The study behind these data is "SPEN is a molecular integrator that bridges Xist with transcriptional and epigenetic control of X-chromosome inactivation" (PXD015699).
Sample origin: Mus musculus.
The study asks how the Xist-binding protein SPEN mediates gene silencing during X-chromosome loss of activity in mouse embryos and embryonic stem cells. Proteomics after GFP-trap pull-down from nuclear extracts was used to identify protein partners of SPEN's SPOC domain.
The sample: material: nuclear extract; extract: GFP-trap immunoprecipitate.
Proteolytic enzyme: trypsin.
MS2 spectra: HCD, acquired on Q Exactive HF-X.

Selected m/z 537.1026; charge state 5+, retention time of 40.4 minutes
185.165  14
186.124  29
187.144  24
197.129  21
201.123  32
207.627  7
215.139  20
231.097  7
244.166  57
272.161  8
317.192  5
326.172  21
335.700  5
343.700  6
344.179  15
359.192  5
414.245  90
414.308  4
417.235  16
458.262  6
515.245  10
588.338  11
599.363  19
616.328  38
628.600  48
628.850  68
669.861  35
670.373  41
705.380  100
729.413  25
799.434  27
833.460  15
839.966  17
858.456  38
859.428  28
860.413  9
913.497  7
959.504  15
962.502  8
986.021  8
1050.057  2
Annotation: 317.192 y3 | 414.245 y4 | 207.627 y4 2+ | 599.363 y6 | 343.700 y7 2+ | 833.460 y8 | 417.235 y8 2+ | 962.502 y9
First choice: AVVIVDDRGRPSGKGIVEFSGKPAAR (0.60)
Observed mass: 2680.477 Da